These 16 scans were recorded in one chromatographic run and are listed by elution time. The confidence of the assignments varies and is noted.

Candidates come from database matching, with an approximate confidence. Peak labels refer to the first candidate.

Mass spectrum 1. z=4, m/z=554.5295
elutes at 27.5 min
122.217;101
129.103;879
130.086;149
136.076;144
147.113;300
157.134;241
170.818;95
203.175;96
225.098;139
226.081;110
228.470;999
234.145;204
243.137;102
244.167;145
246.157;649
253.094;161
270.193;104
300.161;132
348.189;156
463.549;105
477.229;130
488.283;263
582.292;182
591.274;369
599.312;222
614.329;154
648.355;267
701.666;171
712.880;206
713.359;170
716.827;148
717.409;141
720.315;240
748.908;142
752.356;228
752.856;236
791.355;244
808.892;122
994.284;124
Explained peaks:
  147.113 y1+
  234.145 y2+
  348.189 y3+
  477.229 y4+
  591.274 y5+
  720.315 y6+
  791.355 y7+
  716.827 y12++
  752.356 y13++
  808.892 y14++
  582.292 y15+++
  599.312 b5+
  300.161 b5++
  648.355 b11++
  712.880 b12++
  129.103 y1-H2O+
  130.086 y1-NH3+
  752.856 y13++ iso1
Call: KVNEQLALRNEEAENENSK
ID confidence: almost certain
Order taken from the database: K1-E4, L8-E11

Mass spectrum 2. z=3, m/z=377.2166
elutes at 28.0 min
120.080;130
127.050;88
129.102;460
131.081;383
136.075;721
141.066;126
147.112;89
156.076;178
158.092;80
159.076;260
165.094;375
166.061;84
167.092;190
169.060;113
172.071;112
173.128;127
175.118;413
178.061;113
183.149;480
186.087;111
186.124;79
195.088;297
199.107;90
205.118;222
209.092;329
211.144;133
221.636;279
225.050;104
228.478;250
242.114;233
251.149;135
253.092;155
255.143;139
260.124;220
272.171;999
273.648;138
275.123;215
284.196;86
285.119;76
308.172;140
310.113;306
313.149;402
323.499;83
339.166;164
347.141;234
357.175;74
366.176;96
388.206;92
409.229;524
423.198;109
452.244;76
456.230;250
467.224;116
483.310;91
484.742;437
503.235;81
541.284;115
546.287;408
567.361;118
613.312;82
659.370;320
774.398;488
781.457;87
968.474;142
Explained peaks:
  147.112 y1+
  567.361 y5+
  781.457 y7+
  129.102 y1-H2O+
  136.075 Y immonium
Call: YGKDVGLHIK
ID confidence: highly likely
Order taken from the database: Y1-K3, D4-V5, G6-I9

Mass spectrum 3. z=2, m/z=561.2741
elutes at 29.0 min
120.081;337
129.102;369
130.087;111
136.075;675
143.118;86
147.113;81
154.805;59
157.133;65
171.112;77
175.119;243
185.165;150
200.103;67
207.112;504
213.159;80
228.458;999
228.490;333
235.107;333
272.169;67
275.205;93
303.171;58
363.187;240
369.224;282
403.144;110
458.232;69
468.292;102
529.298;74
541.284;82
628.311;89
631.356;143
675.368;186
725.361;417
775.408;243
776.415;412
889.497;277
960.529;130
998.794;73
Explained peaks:
  175.119 y1+
  272.169 y2+
  369.224 y3+
  468.292 y4+
  631.356 y5+
  775.408 y7+
  200.103 b3+
  136.075 Y immonium
Call: AAGM[Oxidation]GSYVPPR
ID confidence: almost certain
Order taken from the database: A1-G3, G5-S6

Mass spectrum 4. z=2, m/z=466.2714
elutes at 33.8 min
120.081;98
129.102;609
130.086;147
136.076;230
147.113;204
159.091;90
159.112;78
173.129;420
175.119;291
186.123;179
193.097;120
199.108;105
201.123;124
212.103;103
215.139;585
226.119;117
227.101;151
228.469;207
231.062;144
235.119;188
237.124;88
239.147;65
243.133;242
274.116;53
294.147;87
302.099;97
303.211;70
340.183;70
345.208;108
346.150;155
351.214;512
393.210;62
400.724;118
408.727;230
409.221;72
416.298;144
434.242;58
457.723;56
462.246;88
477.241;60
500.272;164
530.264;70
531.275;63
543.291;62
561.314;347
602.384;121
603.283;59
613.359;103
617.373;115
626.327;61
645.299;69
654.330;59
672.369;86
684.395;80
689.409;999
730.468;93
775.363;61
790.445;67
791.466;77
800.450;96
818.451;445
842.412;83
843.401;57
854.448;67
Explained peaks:
  147.113 y1+
  303.211 y2+
  416.298 y3+
  689.409 y5+
  345.208 y5++
  818.451 y6+
  243.133 b2+
  129.102 y1-H2O+
  130.086 y1-NH3+
  400.724 y6-H2O++
  215.139 a2+
  159.091 W immonium
Call: LESWLRK
ID confidence: almost certain
Order taken from the database: S3-W4

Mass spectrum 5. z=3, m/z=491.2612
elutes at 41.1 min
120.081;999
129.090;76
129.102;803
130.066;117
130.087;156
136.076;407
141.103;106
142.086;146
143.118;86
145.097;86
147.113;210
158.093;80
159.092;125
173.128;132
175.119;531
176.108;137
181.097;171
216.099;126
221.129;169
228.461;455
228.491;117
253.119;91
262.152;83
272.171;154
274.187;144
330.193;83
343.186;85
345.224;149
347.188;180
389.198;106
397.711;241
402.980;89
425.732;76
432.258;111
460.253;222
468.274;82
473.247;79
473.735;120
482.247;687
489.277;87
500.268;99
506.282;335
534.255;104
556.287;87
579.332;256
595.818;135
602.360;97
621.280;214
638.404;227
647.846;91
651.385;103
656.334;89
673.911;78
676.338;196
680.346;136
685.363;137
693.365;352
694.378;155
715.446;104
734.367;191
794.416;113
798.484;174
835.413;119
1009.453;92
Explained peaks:
  175.119 y1+
  262.152 y2+
  489.277 y4+
  602.360 y5+
  715.446 y6+
  500.268 y8++
  158.093 y1-NH3+
  798.484 y7-CH4SO+
  468.274 y8-CH4SO++
  173.128 a2+
Call: LSQSGHM[Oxidation]LLNLSR
ID confidence: highly likely
Order taken from the database: L1-G5, H6-M7, N10-L11

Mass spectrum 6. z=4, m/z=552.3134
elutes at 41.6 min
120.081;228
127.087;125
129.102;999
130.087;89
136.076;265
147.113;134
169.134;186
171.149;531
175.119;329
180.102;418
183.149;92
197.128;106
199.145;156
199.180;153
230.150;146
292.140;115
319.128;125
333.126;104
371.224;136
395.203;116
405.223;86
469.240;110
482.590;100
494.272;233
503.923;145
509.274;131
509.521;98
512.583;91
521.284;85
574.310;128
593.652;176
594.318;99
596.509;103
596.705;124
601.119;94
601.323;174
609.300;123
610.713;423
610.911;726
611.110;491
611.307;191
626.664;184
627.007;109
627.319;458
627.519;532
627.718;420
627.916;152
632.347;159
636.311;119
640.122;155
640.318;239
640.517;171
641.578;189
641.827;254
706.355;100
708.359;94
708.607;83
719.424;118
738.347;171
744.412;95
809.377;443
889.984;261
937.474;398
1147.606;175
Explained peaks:
  175.119 y1+
  395.203 y3+
  494.272 y4+
  609.300 y5+
  738.347 y6+
  809.377 y7+
  937.474 y8+
  469.240 y8++
  1147.606 y10+
  574.310 y10++
  744.412 y13++
  889.984 y16++
  593.652 y16+++
  199.145 b2+
  719.424 b7+
  171.149 a2+
  292.140 PGH internal
  405.223 PGHI internal
  632.347 PGHIIN internal
  136.076 Y immonium
Call: VVTKPGHIINPIKAEDVGYR
ID confidence: almost certain
Order taken from the database: T3-K4, P5-H7, I8-N10, P11-I12, G18-Y19

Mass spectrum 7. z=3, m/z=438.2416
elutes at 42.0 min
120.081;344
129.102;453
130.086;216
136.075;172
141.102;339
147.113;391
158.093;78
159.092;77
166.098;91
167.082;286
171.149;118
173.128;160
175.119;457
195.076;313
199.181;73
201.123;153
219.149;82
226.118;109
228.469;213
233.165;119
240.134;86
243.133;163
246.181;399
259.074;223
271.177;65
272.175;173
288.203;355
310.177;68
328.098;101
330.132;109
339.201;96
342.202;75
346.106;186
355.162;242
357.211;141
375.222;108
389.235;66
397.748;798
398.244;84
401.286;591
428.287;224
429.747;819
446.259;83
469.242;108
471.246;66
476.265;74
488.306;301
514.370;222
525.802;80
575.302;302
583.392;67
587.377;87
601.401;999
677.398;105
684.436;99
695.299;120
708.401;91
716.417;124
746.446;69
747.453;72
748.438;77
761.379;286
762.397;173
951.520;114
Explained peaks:
  147.113 y1+
  246.181 y2+
  375.222 y3+
  488.306 y4+
  601.401 y5+
  716.417 y6+
  469.242 b4+
  129.102 y1-H2O+
  130.086 y1-NH3+
  357.211 y3-H2O+
  240.134 b2-NH3+
  120.081 b2-H2O++
  355.162 b3-NH3+
  226.118 b4-H2O++
  695.299 b6-NH3+
  342.202 DIL internal
  471.246 DILE internal
Call: QKDPQDILEVK
ID confidence: almost certain
Order taken from the database: Q1-P4

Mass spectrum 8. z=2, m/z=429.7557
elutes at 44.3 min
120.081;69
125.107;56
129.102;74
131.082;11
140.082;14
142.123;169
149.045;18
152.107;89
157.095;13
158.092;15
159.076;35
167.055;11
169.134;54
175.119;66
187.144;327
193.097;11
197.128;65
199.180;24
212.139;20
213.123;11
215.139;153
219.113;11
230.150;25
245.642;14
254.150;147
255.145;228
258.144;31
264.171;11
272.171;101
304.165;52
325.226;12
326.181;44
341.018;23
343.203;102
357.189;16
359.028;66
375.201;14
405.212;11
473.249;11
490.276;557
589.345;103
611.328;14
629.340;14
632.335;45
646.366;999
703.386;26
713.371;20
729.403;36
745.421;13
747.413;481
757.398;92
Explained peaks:
  175.119 y1+
  304.165 y2+
  405.212 y3+
  632.335 y5+
  745.421 y6+
  158.092 y1-NH3+
  199.180 a2+
Call: LLNLTER
ID confidence: about even
Other contenders: ILNLTER - less likely
These differ only by I and L, which have the same mass.

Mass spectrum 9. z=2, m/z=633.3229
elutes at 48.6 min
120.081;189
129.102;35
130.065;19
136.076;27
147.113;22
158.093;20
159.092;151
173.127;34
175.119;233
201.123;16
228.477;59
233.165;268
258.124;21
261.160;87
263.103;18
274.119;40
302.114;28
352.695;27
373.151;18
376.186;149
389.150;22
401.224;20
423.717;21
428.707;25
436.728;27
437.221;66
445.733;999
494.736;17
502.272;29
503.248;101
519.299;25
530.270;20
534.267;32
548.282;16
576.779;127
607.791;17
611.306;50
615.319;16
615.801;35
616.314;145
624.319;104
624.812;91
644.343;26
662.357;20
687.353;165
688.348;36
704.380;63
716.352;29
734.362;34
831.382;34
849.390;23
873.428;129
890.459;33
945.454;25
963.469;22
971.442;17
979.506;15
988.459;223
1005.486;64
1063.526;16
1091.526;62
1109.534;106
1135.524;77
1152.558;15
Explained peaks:
  175.119 y1+
  519.299 y4+
  704.380 y6+
  352.695 y6++
  890.459 y7+
  445.733 y7++
  1005.486 y8+
  503.248 y8++
  1152.558 y9+
  576.779 y9++
  261.160 b2+
  376.186 b3+
  1091.526 b9+
  158.093 y1-NH3+
  401.224 y3-NH3+
  502.272 y4-NH3+
  616.314 y5-NH3+
  687.353 y6-NH3+
  873.428 y7-NH3+
  436.728 y7-H2O++
  437.221 y7-NH3++
  988.459 y8-NH3+
  494.736 y8-NH3++
  1135.524 y9-NH3+
  233.165 a2+
  1063.526 a9+
  624.319 parent-H2O++
  624.812 parent-NH3++
  258.124 WA internal
  263.103 FD internal
  274.119 DW-CO internal
  302.114 DW internal
  373.151 DWA internal
  120.081 F immonium
  159.092 W immonium
Call: LFDWANTSRR
ID confidence: almost certain
Order taken from the database: A5-N6, T7-R9

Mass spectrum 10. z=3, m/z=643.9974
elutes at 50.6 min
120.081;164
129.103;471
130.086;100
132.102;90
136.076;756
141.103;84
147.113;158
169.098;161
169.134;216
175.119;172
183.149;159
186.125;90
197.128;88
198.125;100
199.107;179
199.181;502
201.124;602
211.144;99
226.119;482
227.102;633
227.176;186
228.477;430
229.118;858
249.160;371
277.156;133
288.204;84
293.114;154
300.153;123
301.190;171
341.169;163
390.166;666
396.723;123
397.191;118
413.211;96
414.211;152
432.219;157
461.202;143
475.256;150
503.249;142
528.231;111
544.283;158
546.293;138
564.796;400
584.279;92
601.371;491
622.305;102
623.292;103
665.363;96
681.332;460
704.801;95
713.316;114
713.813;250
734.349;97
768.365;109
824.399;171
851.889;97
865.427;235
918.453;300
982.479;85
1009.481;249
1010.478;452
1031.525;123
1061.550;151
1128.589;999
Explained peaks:
  147.113 y1+
  601.371 y6+
  301.190 y6++
  918.453 y9+
  1031.525 y10+
  1128.589 y11+
  564.796 y11++
  544.283 y15+++
  229.118 b2+
  300.153 b3+
  129.103 y1-H2O+
  130.086 y1-NH3+
  201.124 a2+
  390.166 PEY internal
  461.202 APEY internal
  503.249 PEYI internal
  528.231 PISDD internal
  136.076 Y immonium
Call: VEAPEYIPISDDPKASAK
ID confidence: highly likely
Order taken from the database: V1-E2, P4-I7, S10-D12, P13-A17

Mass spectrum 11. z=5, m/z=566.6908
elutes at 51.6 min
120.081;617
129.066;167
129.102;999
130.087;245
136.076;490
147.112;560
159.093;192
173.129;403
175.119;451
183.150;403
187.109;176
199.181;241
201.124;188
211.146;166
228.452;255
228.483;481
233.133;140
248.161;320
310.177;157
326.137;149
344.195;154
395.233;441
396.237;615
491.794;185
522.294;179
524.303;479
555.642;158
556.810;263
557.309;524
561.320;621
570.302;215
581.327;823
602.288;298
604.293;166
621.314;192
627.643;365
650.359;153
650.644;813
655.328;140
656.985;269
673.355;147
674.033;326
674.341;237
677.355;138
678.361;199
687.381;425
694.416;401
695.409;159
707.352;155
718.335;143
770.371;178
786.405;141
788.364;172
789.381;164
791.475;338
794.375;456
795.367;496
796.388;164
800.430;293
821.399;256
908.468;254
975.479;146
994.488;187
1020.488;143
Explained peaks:
  147.112 y1+
  248.161 y2+
  395.233 y3+
  581.327 y5+
  694.416 y6+
  791.475 y7+
  396.237 y7++
  344.195 b4+
  800.430 b8+
  570.302 b11++
  821.399 b15++
  627.643 b18+++
  129.102 y1-H2O+
  130.087 y1-NH3+
  975.479 b19-H2O++
  120.081 F immonium
Call: KGTGKEQAPLEMSM[Oxidation]HPAASAPLSVFTK
ID confidence: about even
Other contenders: KGTGKEQAPLEM[Oxidation]SMHPAASAPLSVFTK - about even
Localization is not certain.

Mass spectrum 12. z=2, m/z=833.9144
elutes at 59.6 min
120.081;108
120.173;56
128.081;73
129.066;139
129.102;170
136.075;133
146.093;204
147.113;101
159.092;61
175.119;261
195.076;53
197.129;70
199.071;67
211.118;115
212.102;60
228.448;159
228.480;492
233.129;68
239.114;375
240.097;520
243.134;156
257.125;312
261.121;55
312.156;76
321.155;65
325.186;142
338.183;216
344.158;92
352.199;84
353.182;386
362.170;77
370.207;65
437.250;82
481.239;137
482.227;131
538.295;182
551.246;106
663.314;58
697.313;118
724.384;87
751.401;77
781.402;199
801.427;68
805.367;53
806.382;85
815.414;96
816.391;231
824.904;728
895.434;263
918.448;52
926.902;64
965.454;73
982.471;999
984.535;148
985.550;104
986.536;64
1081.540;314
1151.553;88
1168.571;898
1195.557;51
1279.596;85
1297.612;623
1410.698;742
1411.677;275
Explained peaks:
  175.119 y1+
  338.183 y2+
  437.250 y3+
  538.295 y4+
  724.384 y5+
  781.402 y6+
  895.434 y7+
  982.471 y8+
  1081.540 y9+
  1168.571 y10+
  1297.612 y11+
  1410.698 y12+
  257.125 b2+
  370.207 b3+
  321.155 y2-NH3+
  965.454 y8-NH3+
  1151.553 y10-NH3+
  1279.596 y11-H2O+
  239.114 b2-H2O+
  240.097 b2-NH3+
  352.199 b3-H2O+
  353.182 b3-NH3+
  481.239 b4-H2O+
  482.227 b4-NH3+
  824.904 parent-H2O++
  243.134 LE internal
  136.075 Y immonium
  159.092 W immonium
Call: QQLESVSNGWTVYR
ID confidence: almost certain
Order taken from the database: none

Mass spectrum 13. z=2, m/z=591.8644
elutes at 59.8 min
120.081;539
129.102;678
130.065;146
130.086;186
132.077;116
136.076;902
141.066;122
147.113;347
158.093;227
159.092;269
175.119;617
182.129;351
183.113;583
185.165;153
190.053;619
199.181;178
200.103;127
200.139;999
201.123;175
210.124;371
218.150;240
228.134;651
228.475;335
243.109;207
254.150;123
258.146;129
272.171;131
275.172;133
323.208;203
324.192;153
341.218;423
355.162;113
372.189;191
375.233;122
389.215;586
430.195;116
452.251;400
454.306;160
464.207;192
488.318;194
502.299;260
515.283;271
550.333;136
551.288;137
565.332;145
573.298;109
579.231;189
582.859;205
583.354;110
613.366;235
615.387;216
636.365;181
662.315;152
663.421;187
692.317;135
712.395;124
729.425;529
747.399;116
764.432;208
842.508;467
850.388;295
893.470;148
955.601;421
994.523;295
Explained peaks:
  147.113 y1+
  275.172 y2+
  389.215 y3+
  502.299 y4+
  615.387 y5+
  729.425 y6+
  842.508 y7+
  955.601 y8+
  228.134 b2+
  341.218 b3+
  454.306 b4+
  129.102 y1-H2O+
  130.086 y1-NH3+
  258.146 y2-NH3+
  372.189 y3-NH3+
  712.395 y6-NH3+
  210.124 b2-H2O+
  323.208 b3-H2O+
  324.192 b3-NH3+
  550.333 b5-H2O+
  663.421 b6-H2O+
  200.139 a2+
  582.859 parent-H2O++
  583.354 parent-NH3++
  243.109 NQ internal
Call: QVIINLINQK
ID confidence: almost certain
Order taken from the database: Q1-V2

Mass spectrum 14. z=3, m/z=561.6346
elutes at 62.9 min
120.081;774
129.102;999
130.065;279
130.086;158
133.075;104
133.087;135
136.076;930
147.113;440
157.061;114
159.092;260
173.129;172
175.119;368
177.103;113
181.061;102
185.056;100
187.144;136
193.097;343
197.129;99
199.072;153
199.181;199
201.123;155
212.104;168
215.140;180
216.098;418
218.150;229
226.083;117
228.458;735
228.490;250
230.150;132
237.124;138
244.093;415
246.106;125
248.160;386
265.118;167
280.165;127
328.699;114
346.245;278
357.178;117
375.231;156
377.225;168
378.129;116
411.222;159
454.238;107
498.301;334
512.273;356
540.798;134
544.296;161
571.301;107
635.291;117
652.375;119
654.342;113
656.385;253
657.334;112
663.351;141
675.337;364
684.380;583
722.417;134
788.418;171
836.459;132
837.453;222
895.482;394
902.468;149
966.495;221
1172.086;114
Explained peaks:
  147.113 y1+
  248.160 y2+
  411.222 y3+
  512.273 y4+
  675.337 y5+
  788.418 y6+
  902.468 y7+
  498.301 b4+
  684.380 b5+
  895.482 b7+
  129.102 y1-H2O+
  130.086 y1-NH3+
  230.150 y2-H2O+
  657.334 y5-H2O+
  199.181 a2+
  656.385 a5+
  571.301 IRDW internal
  136.076 Y immonium
  159.092 W immonium
Call: LIRDWPNIYTYTK
ID confidence: almost certain
Order taken from the database: L1-D4

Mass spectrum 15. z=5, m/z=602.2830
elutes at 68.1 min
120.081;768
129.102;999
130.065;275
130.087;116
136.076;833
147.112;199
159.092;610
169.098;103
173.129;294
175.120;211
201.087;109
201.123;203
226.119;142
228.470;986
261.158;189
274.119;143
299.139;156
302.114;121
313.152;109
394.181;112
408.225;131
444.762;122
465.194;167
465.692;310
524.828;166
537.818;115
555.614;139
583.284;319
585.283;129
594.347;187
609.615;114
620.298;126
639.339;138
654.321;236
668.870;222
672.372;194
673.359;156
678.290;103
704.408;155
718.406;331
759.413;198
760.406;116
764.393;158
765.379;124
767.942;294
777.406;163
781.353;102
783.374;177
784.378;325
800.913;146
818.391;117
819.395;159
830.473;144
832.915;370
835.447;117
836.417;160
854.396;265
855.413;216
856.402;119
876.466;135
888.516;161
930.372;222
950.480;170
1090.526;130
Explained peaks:
  147.112 y1+
  261.158 y2+
  408.225 y3+
  764.393 y6+
  950.480 y7+
  818.391 y12++
  129.102 y1-H2O+
  130.087 y1-NH3+
  678.290 b7-NH3+
  930.372 b9-NH3+
  465.194 b9-H2O++
  465.692 b9-NH3++
  120.081 F immonium
  159.092 W immonium
Call: QDTHGVGHDPAKEFTNHWWNELFNK
ID confidence: highly likely
Order taken from the database: Q1-E13, F14-W18, N20-L22

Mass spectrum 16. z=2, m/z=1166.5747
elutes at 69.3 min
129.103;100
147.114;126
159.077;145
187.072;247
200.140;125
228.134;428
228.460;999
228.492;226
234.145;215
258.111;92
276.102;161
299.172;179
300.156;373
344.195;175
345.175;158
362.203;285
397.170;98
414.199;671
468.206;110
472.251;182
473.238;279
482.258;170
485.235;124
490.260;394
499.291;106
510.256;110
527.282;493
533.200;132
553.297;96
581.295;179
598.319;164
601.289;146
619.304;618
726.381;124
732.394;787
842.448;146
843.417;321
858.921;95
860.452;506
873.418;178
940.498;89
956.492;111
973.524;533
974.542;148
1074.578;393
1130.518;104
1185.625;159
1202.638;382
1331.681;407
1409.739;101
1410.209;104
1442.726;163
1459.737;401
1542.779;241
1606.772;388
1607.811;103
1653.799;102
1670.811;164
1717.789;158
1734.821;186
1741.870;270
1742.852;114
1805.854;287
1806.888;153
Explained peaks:
  147.114 y1+
  234.145 y2+
  362.203 y3+
  490.260 y4+
  619.304 y5+
  732.394 y6+
  860.452 y7+
  973.524 y8+
  1074.578 y9+
  1202.638 y10+
  1331.681 y11+
  1459.737 y12+
  1606.772 y13+
  1734.821 y14+
  1805.854 y15+
  187.072 b2+
  300.156 b3+
  414.199 b4+
  527.282 b5+
  598.319 b6+
  726.381 b7+
  873.418 b8+
  1130.518 b10+
  129.103 y1-H2O+
  344.195 y3-H2O+
  345.175 y3-NH3+
  472.251 y4-H2O+
  473.238 y4-NH3+
  601.289 y5-H2O+
  842.448 y7-H2O+
  843.417 y7-NH3+
  956.492 y8-NH3+
  1185.625 y10-NH3+
  1442.726 y12-NH3+
  1542.779 y13-CH4SO+
  1717.789 y14-NH3+
  858.921 y14-H2O++
  1741.870 y15-CH4SO+
  397.170 b4-NH3+
  510.256 b5-NH3+
  581.295 b6-NH3+
  159.077 a2+
  499.291 a5+
  200.140 LN-CO internal
  228.134 LN internal
  258.111 QE internal
  276.102 QM[Oxidation] internal
  299.172 ALN internal
  533.200 QM[Oxidation]QE internal
Call: DALNLAQM[Oxidation]QEQTLQLEQQSK
ID confidence: almost certain
Order taken from the database: D1-A2

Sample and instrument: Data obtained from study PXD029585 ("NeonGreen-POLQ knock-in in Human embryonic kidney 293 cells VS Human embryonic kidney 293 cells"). Sample: Homo sapiens. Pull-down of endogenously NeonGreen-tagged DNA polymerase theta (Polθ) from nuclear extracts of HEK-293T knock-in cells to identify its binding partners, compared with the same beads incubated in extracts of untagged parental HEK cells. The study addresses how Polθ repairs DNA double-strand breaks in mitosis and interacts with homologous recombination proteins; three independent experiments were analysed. Sample details: strain: HEK-293T; material: nuclear extract; extract: mNeonGreen-Trap immunoprecipitation. Proteolytic enzyme: trypsin. The measurements used Orbitrap Exploris 480 as the mass spectrometer and HCD for fragmentation.